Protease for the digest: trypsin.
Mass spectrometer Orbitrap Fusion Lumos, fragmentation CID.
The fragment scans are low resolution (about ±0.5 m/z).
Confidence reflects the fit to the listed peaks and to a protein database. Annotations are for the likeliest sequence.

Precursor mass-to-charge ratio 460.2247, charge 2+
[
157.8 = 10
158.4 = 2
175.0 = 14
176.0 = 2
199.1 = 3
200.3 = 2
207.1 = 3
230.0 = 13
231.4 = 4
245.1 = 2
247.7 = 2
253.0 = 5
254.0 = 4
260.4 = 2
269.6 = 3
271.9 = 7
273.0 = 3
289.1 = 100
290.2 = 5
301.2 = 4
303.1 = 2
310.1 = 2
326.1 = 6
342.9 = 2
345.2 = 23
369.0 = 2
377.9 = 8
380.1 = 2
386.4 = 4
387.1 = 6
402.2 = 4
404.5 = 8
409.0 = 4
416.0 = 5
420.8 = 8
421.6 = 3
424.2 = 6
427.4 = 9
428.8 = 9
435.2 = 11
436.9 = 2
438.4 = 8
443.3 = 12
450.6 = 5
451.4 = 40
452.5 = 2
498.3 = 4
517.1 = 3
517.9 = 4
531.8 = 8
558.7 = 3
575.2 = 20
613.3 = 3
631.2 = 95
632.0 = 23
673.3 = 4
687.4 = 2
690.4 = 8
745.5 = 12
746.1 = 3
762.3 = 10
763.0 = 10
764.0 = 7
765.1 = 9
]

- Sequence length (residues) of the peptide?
  It contains 8 residues.

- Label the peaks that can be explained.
  y1 175.0, y3 289.1, y7 575.2, b1 345.2, b2 402.2, b5 631.2, b7 745.5, y4-NH3 387.1, y5-H2O 443.3, b4-H2O 498.3, parent-H2O^2 451.4, b5 M+1 632.0

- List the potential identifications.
  (+229.16)-DGGGDGGR
Conf.: 98%
Lower-ranked matches: -

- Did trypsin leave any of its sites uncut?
  Zero missed sites.

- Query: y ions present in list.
  y1, y3 and y7.

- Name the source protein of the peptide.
  Threonine--tRNA ligase 1, cytoplasmic (Tars1, Q9D0R2), residues 36 to 43.

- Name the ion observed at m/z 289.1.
  Peak at m/z 289.1, assigned y3: the last 3 residues (GGR), charge 1+.